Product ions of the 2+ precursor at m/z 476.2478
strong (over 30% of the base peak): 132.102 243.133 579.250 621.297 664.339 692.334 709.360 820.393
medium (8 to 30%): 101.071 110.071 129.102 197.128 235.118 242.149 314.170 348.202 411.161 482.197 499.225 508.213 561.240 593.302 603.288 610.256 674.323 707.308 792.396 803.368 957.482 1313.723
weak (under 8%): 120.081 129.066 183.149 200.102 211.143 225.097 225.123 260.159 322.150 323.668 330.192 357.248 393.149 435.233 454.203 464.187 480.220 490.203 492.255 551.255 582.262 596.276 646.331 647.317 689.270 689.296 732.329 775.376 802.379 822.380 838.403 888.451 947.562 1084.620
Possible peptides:
  LPHSGEAQL, secure, 99%
Modifications: none
Elemental formula: C41H66N12O14
Calculated mass: 950.4821 Da
Mass error: -1.2 ppm
Share of listed intensity explained: 67%
Order not shown by the fragments: none
Marked peaks: 101.071 imm(Q); 110.071 imm(H); 132.102 y1; 183.149 a2; 200.102 AQ internal; 211.143 b2; 225.097 HS internal; 235.118 PH internal; 242.149 y2-H2O; 243.133 y2-NH3; 260.159 y2; 314.170 y3-NH3; 322.150 PHS internal; 330.192 b3-H2O; 348.202 b3; 411.161 HSGE internal; 435.233 b4; 492.255 b5; 508.213 PHSGE internal; 579.250 PHSGEA internal; 593.302 a6; 603.288 b6-H2O; 621.297 b6; 664.339 a7; 674.323 b7-H2O; 692.334 b7; 792.396 a8; 802.379 b8-H2O; 803.368 b8-NH3; 820.393 b8; 838.403 y8

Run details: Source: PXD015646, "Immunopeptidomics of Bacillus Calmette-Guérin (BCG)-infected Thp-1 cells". PMA-differentiated THP-1 cells infected with BCG-GFP; lysis, immunoprecipitation with W6/32 (HLA class I), acid elution, RP-HPLC cleanup into two pooled fractions (odd/even); nanoLC-MS/MS on Orbitrap Fusion Lumos, HCD, searched with no enzyme specificity. Conditions of this sample: organism: Homo sapiens infected with Mycobacterium bovis BCG; strain: THP-1; material: macrophage-like cells (PMA-differentiated); treatment: infection with BCG-GFP; extract: HLA class I-bound peptides (W6/32 immunoprecipitation); fraction: pooled odd HPLC fractions. No protease step here; the peptides were measured undigested. The spectra were recorded on Orbitrap Fusion Lumos.